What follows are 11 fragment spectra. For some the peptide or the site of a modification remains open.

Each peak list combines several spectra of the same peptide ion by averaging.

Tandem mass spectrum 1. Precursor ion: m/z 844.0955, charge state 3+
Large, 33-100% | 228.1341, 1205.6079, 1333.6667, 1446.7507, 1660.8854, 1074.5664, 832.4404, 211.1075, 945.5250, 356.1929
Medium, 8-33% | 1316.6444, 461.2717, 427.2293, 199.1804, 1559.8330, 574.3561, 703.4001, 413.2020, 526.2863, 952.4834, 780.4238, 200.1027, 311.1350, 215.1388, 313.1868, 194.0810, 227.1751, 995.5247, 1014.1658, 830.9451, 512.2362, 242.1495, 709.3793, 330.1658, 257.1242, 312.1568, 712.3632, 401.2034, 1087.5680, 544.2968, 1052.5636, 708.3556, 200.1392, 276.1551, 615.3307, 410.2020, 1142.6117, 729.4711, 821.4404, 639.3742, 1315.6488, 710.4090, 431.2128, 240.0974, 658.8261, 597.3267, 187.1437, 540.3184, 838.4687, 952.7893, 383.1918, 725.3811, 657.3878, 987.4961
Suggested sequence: FDLAMLKPFMPETTQASGLFTGK (about even); else LNIGEDVEEMLRSDLALELDGAK (less likely); else FDLAMLKPFMPETTQASGIFTGK (less likely)
Peak labels under the best match:
| m/z | ion |
|---|---|
| 709.3793 | y7 |
| 725.3811 | y14-H2O++ |
| 780.4238 | y8 |

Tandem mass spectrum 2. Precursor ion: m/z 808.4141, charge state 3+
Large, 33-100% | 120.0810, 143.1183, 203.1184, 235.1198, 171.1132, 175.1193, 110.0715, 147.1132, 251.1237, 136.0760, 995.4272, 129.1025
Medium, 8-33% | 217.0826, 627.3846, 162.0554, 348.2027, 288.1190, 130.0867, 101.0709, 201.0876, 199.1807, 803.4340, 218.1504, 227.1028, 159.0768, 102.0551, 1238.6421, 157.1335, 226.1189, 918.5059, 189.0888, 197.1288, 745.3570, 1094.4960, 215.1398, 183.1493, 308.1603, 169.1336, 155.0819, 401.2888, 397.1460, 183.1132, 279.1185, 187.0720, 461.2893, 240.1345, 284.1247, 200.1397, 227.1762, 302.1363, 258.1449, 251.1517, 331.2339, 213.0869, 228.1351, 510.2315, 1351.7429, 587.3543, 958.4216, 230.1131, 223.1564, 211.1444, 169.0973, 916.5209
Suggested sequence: AVSEATAEVDVISAAALSEQQLAK and a sodium ion in place of a proton (+21.982 Da), position not fixed by the fragments (highly likely)
Peak labels:
| m/z | ion |
|---|---|
| 101.0709 | Q immonium |
| 102.0551 | E immonium |
| 129.1025 | y1-H2O |
| 130.0867 | y1-NH3 |
| 143.1183 | a2 |
| 147.1132 | y1 |
| 171.1132 | b2 |
| 200.1397 | y2-H2O |
| 218.1504 | y2 |
| 230.1131 | internal-SAA |
| 240.1345 | b3-H2O |
| 258.1449 | b3 |
| 284.1247 | internal-TAE-H2O |
| 302.1363 | internal-TAE |
| 331.2339 | y3 |
| 587.3543 | y5 |
| 803.4340 | y7 |
| 916.5209 | y8 |
| 995.4272 | b10 |
| 1094.4960 | b11 |

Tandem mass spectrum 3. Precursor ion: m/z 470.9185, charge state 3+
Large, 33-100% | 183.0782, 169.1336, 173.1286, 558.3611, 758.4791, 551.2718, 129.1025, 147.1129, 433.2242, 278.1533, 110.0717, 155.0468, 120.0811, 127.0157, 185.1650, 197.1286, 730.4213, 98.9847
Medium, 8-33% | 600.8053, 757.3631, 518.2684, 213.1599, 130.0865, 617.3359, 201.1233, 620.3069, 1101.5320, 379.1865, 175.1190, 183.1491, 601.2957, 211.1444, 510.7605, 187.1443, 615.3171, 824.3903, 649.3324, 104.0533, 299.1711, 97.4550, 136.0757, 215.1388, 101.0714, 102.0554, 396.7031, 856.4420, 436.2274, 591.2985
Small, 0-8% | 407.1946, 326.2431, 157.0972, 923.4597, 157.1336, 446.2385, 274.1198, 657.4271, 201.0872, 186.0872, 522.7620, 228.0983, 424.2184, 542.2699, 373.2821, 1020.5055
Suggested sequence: IPVGSTVHNVEMK (almost certain)
PTMs: none
Peak labels:
| m/z | ion |
|---|---|
| 102.0554 | E immonium |
| 104.0533 | M immonium |
| 110.0717 | H immonium |
| 129.1025 | y1-H2O |
| 130.0865 | y1-NH3 |
| 147.1129 | y1 |
| 183.1491 | a2 |
| 211.1444 | b2 |
| 278.1533 | y2 |
| 379.1865 | y6++ |
| 407.1946 | y3 |
| 433.2242 | y12+++ |
| 522.7620 | y9++ |
| 542.2699 | y10-H2O++ |
| 551.2718 | y10++ |
| 600.8053 | y11++ |
| 620.3069 | y5 |
| 649.3324 | y12++ |
| 757.3631 | y6 |
| 856.4420 | y7 |
| 1101.5320 | y10 |

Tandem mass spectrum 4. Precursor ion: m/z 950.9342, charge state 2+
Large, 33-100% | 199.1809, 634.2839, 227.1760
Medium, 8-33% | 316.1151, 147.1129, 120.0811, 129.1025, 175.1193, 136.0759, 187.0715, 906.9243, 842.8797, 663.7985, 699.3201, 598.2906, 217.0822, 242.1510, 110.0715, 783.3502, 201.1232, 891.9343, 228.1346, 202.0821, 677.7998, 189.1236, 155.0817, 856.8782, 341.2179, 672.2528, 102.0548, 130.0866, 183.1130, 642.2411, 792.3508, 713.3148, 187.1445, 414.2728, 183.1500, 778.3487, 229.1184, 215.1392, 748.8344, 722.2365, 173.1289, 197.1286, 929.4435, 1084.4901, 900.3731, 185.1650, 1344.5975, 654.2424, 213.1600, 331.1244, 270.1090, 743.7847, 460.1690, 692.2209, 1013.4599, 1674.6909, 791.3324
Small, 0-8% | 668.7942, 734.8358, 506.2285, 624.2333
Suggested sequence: LLNSEEMALLDSAASEVA + a potassium ion in place of a proton (+37.956 Da) (site open) (highly likely)
Peak labels:
| m/z | ion |
|---|---|
| 102.0548 | E immonium |
| 189.1236 | y2 |
| 199.1809 | a2 |
| 227.1760 | b2 |
| 331.1244 | internal-NSE |
| 341.2179 | b3 |
| 460.1690 | internal-NSEE |
| 900.3731 | y9 |
| 1013.4599 | y10 |
| 1084.4901 | y11 |
| 1344.5975 | y13 |
| 1674.6909 | y16 |

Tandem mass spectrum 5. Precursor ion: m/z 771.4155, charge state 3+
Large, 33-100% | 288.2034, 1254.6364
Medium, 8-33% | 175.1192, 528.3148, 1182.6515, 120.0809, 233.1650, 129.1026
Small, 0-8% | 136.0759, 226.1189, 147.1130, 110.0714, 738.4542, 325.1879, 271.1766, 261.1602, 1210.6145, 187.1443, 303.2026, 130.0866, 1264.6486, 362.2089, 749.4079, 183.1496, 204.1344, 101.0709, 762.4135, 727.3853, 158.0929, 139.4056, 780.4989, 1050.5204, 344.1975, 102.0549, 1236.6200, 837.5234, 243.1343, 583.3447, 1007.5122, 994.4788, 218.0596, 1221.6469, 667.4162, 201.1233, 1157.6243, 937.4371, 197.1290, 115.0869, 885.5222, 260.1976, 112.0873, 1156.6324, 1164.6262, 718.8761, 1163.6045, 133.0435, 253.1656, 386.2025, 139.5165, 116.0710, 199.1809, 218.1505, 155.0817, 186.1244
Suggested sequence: KPGLTLGIGC(cam)ETAQ(deam)FPLPQVGK (highly likely)
PTMs: carbamidomethylation on C10 and deamidation on Q14
Peak labels:
| m/z | ion |
|---|---|
| 101.0709 | Q immonium |
| 102.0549 | E immonium |
| 120.0809 | F immonium |
| 129.1026 | y1-H2O |
| 130.0866 | y1-NH3 |
| 133.0435 | C(cam) immonium |
| 147.1130 | y1 |
| 186.1244 | y2-H2O |
| 204.1344 | y2 |
| 303.2026 | y3 |
| 528.3148 | y5 |
| 667.4162 | b7 |
| 738.4542 | y7 |
| 780.4989 | b8 |
| 837.5234 | b9 |
| 885.5222 | y8 |
| 1156.6324 | prec++ |
| 1210.6145 | b12-NH3 |

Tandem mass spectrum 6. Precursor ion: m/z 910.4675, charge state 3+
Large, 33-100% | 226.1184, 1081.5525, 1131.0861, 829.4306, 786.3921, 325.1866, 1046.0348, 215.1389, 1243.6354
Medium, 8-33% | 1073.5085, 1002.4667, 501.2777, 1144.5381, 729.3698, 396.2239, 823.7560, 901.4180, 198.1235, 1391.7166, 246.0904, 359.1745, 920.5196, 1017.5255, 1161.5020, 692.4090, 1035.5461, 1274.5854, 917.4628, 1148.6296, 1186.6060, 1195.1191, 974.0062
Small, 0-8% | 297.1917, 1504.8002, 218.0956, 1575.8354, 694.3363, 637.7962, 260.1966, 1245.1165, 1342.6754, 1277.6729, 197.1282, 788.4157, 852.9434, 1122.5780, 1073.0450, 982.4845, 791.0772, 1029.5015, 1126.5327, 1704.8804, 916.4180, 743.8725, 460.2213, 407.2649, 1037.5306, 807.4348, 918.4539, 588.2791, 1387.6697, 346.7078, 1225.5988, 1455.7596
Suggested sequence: EIPQ(deam)VAGSLEEALNELDLDREFLK (almost certain)
PTMs: deamidation on Q4
Peak labels:
| m/z | ion |
|---|---|
| 215.1389 | a2 |
| 260.1966 | y2 |
| 346.7078 | y5++ |
| 407.2649 | y3 |
| 692.4090 | y5 |
| 788.4157 | y13++ |
| 807.4348 | y6 |
| 852.9434 | y14++ |
| 917.4628 | y15++ |
| 920.5196 | y7 |
| 974.0062 | y16++ |
| 1017.5255 | y17++ |
| 1035.5461 | y8 |
| 1046.0348 | y18++ |
| 1073.0450 | y19-NH3++ |
| 1081.5525 | y19++ |
| 1122.5780 | y20-NH3++ |
| 1131.0861 | y20++ |
| 1148.6296 | y9 |
| 1186.6060 | y21-H2O++ |
| 1225.5988 | b12 |
| 1277.6729 | y10 |
| 1391.7166 | y11 |
| 1504.8002 | y12 |
| 1575.8354 | y13 |
| 1704.8804 | y14 |

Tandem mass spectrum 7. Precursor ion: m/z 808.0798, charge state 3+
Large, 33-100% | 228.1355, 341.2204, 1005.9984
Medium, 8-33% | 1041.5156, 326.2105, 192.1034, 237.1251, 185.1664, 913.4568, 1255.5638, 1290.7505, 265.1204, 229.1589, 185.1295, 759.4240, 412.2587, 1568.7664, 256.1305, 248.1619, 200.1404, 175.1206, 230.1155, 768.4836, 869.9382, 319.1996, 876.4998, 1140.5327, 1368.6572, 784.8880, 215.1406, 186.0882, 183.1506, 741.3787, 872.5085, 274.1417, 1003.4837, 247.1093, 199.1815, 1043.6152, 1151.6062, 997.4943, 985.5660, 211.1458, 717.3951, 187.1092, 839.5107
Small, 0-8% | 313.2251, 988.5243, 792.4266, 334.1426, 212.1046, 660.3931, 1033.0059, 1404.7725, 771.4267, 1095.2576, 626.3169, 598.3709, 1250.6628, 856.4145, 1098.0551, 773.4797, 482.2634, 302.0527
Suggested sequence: (carb)-ALLAGQSGISLIDHFDTSAYATK (almost certain)
PTMs: carbamylation on the N-terminus
Peak labels:
| m/z | ion |
|---|---|
| 185.1295 | internal-LA |
| 186.0882 | internal-GQ |
| 200.1404 | a2 |
| 228.1355 | b2 |
| 248.1619 | y2 |
| 313.2251 | a3 |
| 319.1996 | y3 |
| 341.2204 | b3 |
| 412.2587 | b4 |
| 482.2634 | y4 |
| 784.8880 | y14++ |
| 856.4145 | y8 |
| 869.9382 | y16++ |
| 913.4568 | y17++ |
| 1003.4837 | y9 |
| 1005.9984 | y19++ |
| 1033.0059 | y20-NH3++ |
| 1041.5156 | y20++ |
| 1098.0551 | y21++ |
| 1140.5327 | y10 |
| 1255.5638 | y11 |
| 1368.6572 | y12 |
| 1568.7664 | y14 |

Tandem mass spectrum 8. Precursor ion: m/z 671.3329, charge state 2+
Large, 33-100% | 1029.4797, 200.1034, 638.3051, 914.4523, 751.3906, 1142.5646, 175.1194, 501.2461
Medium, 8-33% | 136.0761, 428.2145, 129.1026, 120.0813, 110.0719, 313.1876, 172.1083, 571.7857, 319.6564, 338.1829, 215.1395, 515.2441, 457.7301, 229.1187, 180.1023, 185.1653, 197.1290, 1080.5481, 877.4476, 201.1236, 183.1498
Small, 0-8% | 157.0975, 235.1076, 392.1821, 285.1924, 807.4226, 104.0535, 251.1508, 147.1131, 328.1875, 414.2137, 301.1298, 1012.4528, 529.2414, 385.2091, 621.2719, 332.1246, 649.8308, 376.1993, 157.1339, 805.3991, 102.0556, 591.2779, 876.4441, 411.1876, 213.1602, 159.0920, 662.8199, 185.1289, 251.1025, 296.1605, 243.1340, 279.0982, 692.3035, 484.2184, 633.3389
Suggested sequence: (carb)-GVIDYLHYYR (almost certain)
PTMs: carbamylation on the N-terminus
Peak labels:
| m/z | ion |
|---|---|
| 110.0719 | H immonium |
| 136.0761 | Y immonium |
| 172.1083 | a2 |
| 175.1194 | y1 |
| 185.1653 | internal-VI-CO |
| 200.1034 | b2 |
| 201.1236 | internal-ID-CO |
| 213.1602 | internal-VI |
| 229.1187 | internal-ID |
| 251.1025 | internal-DY-CO |
| 251.1508 | internal-LH |
| 279.0982 | internal-DY |
| 285.1924 | a3 |
| 301.1298 | internal-HY |
| 313.1876 | b3 |
| 328.1875 | internal-VID |
| 338.1829 | y2 |
| 376.1993 | y5++ |
| 392.1821 | internal-IDY |
| 414.2137 | internal-YLH |
| 428.2145 | b4 |
| 457.7301 | y6++ |
| 484.2184 | y3-NH3 |
| 501.2461 | y3 |
| 515.2441 | y7++ |
| 529.2414 | internal-DYLH |
| 571.7857 | y8++ |
| 591.2779 | b5 |
| 638.3051 | y4 |
| 662.8199 | prec-NH3++ |
| 751.3906 | y5 |
| 914.4523 | y6 |
| 1012.4528 | y7-NH3 |
| 1029.4797 | y7 |
| 1142.5646 | y8 |

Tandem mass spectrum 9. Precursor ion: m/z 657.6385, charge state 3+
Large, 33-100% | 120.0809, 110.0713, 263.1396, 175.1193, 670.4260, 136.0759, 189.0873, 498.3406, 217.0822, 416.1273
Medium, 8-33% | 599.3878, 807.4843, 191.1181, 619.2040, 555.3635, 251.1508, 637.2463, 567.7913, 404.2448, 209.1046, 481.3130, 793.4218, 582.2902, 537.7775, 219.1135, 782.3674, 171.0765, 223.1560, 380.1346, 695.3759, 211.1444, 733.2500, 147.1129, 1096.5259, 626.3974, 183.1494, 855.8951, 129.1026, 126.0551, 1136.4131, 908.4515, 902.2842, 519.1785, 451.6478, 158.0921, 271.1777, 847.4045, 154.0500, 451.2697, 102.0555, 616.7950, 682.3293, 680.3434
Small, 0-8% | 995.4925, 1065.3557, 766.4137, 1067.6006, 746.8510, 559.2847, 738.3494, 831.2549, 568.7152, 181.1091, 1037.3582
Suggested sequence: SEFAENDAYVHATPLIR plus a potassium ion in place of a proton (+37.956 Da), site not determined (almost certain)
Peak labels:
| m/z | ion |
|---|---|
| 102.0555 | E immonium |
| 110.0713 | H immonium |
| 120.0809 | F immonium |
| 136.0759 | Y immonium |
| 158.0921 | y1-NH3 |
| 175.1193 | y1 |
| 181.1091 | internal-HA-CO |
| 183.1494 | internal-PL-CO |
| 189.0873 | a2 |
| 191.1181 | internal-FA-CO |
| 209.1046 | internal-HA |
| 211.1444 | internal-PL |
| 217.0822 | b2 |
| 219.1135 | internal-FA |
| 263.1396 | internal-YV |
| 271.1777 | y2-NH3 |
| 404.2448 | y7++ |
| 481.3130 | y4-NH3 |
| 498.3406 | y4 |
| 599.3878 | y5 |
| 670.4260 | y6 |
| 807.4843 | y7 |
| 831.2549 | b7 |
| 1037.3582 | a9 |
| 1065.3557 | b9 |

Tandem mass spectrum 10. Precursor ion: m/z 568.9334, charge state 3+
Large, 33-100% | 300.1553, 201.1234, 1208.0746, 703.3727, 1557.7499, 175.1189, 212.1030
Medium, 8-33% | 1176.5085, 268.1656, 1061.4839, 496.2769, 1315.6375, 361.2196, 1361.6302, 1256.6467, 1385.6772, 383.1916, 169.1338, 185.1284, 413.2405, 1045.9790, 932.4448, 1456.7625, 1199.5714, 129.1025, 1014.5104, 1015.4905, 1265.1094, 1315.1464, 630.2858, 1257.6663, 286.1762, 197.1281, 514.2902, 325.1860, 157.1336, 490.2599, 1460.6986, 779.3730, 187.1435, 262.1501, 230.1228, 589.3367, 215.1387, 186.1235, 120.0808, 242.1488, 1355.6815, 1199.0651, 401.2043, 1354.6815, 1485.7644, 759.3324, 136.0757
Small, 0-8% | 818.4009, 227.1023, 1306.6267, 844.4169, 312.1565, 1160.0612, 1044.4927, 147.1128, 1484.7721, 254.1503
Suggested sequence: M(ox)PVGKDENDNVEVSR (almost certain)
PTMs: oxidation on M1
Peak labels:
| m/z | ion |
|---|---|
| 175.1189 | y1 |
| 254.1503 | internal-PVG |
| 262.1501 | y2 |
| 361.2196 | y3 |
| 490.2599 | y4 |
| 703.3727 | y6 |
| 779.3730 | y14++ |
| 818.4009 | y7 |
| 932.4448 | y8 |
| 1061.4839 | y9 |
| 1176.5085 | y10 |
| 1361.6302 | y12 |
| 1460.6986 | y13 |
| 1557.7499 | y14 |

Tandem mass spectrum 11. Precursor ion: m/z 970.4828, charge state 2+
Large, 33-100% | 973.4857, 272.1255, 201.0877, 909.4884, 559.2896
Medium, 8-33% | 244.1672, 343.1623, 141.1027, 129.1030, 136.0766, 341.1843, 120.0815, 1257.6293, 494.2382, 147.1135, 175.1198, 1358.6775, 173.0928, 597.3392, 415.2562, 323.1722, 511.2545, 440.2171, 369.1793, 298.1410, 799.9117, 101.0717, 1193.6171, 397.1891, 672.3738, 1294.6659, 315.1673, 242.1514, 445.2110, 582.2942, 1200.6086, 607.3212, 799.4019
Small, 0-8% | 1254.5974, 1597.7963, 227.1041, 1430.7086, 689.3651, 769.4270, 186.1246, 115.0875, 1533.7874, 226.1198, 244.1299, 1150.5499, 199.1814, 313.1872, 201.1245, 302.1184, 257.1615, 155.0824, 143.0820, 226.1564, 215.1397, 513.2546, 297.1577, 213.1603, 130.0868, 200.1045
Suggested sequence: AEAAPAATGGGIPGM(ox)LPW(diox)PK (almost certain)
PTMs: oxidation on M15 and dioxidation on W18
Peak labels:
| m/z | ion |
|---|---|
| 115.0875 | internal-AA-CO |
| 129.1030 | y1-H2O |
| 130.0868 | y1-NH3 |
| 143.0820 | internal-AA |
| 147.1135 | y1 |
| 155.0824 | internal-PG |
| 173.0928 | a2 |
| 201.0877 | b2 |
| 226.1564 | y2-H2O |
| 244.1299 | a3 |
| 244.1672 | y2 |
| 272.1255 | b3 |
| 302.1184 | internal-PGM(ox) |
| 315.1673 | a4 |
| 341.1843 | internal-PAAT |
| 343.1623 | b4 |
| 369.1793 | internal-EAAP |
| 440.2171 | b5 |
| 445.2110 | y3-NH3 |
| 511.2545 | b6 |
| 559.2896 | y4 |
| 582.2942 | b7 |
| 672.3738 | y5 |
| 799.4019 | y16++ |
| 799.9117 | y16++ isotope |
| 909.4884 | y8-CH4SO |
| 973.4857 | y8 |
| 1200.6086 | y11 |
| 1257.6293 | y12 |
| 1358.6775 | y13 |
| 1597.7963 | y16 |

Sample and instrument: The sample analysed here came from Escherichia coli. The technique used to fragment the peptides was HCD.